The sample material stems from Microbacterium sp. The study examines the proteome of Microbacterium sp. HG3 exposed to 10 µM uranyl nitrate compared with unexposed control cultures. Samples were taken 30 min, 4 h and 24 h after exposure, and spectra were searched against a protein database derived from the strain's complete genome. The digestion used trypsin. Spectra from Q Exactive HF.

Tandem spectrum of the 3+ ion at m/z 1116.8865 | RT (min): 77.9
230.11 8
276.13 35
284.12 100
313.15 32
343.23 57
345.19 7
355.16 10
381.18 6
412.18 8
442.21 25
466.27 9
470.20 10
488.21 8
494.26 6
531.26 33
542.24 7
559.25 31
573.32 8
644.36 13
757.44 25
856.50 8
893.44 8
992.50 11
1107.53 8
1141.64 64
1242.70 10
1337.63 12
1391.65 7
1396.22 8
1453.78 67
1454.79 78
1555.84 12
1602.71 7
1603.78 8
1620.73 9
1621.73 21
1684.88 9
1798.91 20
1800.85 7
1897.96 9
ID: AGFPDAPLTVDETHVDETPNTPSTVIATEPVK [high]
PTMs: none | Calculated monoisotopic mass: 3347.6409 Da | Error: -1.0 ppm | Intensity explained: 76% | Backbone bonds with an ion: 13 of 31
Ions assigned: b3 at 276.13; internal PDA at 284.12; internal TPN at 313.15; y3 at 343.23; internal PDAP at 381.18; b5-H2O at 470.20; b5 at 488.21; internal PDAPL at 494.26; a6 at 531.26; b6 at 559.25; y5 at 573.32; y6 at 644.36; y7 at 757.44; y8 at 856.50; y11 at 1141.64; y12 at 1242.70; y14 at 1453.78; y14 M+1 at 1454.79; y17 at 1798.91; y18 at 1897.96